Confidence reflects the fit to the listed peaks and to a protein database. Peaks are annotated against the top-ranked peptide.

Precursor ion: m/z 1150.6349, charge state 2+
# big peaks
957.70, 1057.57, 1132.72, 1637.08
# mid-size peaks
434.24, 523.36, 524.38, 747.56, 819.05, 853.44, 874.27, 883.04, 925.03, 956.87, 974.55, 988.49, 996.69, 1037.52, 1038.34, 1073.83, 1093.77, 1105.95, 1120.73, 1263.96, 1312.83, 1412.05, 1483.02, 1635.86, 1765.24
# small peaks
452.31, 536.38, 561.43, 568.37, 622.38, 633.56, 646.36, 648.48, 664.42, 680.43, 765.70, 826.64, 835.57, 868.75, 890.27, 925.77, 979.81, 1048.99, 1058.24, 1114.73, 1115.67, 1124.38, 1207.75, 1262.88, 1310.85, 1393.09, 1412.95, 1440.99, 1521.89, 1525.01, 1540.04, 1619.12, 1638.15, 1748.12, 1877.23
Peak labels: {"y15": 1637.08, "y19^2+": 1057.57, "y9": 957.70, "b19^2+": 1038.34, "y16-H2O^2+": 874.27, "y15^2+": 819.05, "y12": 1263.96, "b15-NH3": 1635.86, "b9": 1037.52, "b20^2+": 1073.83, "y16": 1765.24, "y7": 747.56, "y10": 1093.77, "y16^2+": 883.04, "b6": 664.42, "y14": 1540.04, "y13": 1393.09, "y6": 648.48, "y16-NH3": 1748.12, "y5": 561.43, "y14-H2O": 1521.89, "b11": 1207.75, "y15-H2O": 1619.12, "b6-H2O": 646.36, "y15 isotope": 1638.15, "b5": 536.38, "b17": 1877.23}
Peptide call: ADSYVQPFEIGK(+8.01)PIVSHVVAK(+8.01) (confidence 0.99)
PTMs: a heavy SILAC label on K12 and a heavy SILAC label on K21
Chemical formula: C94[13C]12H166N22[15N]4O30
Precursor error: +0.2 ppm
Matched intensity: 51%
Cleavages seen: 14 of 20
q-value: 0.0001
Source protein: Uncharacterized protein (NWMN_2091, A0A0H3KI57)
Position in protein: 56-76
Organism: Staphylococcus aureus
Neutral mass: 2299.255 Da
Residues whose order the peaks leave open: A1-D2, S3-V5, I10-G11, P13-I14

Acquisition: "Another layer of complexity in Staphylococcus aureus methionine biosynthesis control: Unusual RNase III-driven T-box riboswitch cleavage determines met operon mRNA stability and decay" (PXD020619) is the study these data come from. Source species: Staphylococcus aureus subsp. aureus str. Newman. Experimental condition: strain: Newman; material: cells; medium: chemically defined medium without methionine; treatment: methionine addition after methionine deprivation; dose: 10 mM methionine. Protein digestion was performed with trypsin. MS2 resolution: low (0.5 m/z tolerance).